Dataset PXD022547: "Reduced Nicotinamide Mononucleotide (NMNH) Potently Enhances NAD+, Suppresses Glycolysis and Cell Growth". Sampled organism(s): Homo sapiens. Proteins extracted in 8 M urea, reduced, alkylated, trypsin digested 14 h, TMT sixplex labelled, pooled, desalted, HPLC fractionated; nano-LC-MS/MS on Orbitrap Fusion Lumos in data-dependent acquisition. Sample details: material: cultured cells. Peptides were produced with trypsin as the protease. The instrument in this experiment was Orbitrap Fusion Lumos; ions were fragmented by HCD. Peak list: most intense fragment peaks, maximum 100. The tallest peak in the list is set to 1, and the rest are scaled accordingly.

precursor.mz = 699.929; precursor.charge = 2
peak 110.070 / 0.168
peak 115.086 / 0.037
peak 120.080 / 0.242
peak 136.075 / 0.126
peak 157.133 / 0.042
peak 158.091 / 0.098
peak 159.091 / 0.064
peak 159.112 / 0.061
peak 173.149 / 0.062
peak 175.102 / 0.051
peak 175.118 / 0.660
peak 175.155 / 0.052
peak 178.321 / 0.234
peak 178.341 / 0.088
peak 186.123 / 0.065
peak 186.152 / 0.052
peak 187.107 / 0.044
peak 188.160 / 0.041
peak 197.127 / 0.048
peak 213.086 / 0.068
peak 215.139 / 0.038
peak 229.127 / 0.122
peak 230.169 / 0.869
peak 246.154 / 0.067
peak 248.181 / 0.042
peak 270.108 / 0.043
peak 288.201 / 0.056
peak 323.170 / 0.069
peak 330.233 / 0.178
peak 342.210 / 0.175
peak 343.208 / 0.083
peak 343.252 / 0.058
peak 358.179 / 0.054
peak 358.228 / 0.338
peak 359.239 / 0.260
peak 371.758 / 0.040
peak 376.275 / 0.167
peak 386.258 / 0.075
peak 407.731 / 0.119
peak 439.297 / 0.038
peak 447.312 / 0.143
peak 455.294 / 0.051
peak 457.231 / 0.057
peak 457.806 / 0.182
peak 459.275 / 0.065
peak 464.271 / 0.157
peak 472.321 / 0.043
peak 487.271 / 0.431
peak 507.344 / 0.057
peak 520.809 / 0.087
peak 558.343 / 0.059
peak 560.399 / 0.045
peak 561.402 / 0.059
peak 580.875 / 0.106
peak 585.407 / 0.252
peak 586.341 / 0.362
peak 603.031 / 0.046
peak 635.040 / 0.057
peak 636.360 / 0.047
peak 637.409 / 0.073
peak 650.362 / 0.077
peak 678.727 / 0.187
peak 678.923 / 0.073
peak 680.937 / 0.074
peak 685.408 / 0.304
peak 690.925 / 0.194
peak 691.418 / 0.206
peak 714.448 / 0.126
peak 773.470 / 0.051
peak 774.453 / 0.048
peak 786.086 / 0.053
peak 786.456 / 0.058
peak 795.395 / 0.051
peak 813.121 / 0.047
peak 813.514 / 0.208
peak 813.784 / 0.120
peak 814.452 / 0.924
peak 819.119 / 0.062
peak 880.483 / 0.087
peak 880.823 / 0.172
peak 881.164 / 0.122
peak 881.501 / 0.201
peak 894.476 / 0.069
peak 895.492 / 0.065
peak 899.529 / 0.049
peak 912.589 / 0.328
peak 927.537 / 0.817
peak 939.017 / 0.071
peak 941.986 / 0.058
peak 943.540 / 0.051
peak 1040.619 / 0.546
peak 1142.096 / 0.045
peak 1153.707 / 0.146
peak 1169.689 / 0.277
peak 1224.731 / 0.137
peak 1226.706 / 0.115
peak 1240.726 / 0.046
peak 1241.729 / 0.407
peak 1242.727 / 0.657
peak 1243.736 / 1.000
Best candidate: [+229.1629]-QEVVELLLAR (99%)
Chemical formula: C60[13C]4H112N15[15N]O18
Calculated monoisotopic mass: 1397.8445 Da
Intensity explained: 51%
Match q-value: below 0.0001
Protein: Ankyrin repeat domain-containing protein 17 (ANKRD17, O75179)
Protein positions: 1163-1172
Protein's organism: Homo sapiens
Explained peaks: 158.091 [y1-NH3] | 175.118 [y1] | 229.127 [y2-NH3] | 230.169 [intact tag] | 246.154 [y2] | 330.233 [a1] | 342.210 [y3-NH3] | 358.228 [b1] | 359.239 [y3] | 455.294 [y4-NH3] | 457.231 [int EVVE] | 459.275 [a2] | 472.321 [y4] | 487.271 [b2] | 558.343 [a3] | 585.407 [y5] | 586.341 [b3] | 685.408 [b4] | 690.925 [parent-H2O^2+] | 691.418 [parent-NH3^2+] | 714.448 [y6] | 786.456 [a5] | 813.514 [y7] | 814.452 [b5] | 912.589 [y8] | 927.537 [b6] | 1040.619 [b7] | 1153.707 [b8] | 1224.731 [b9]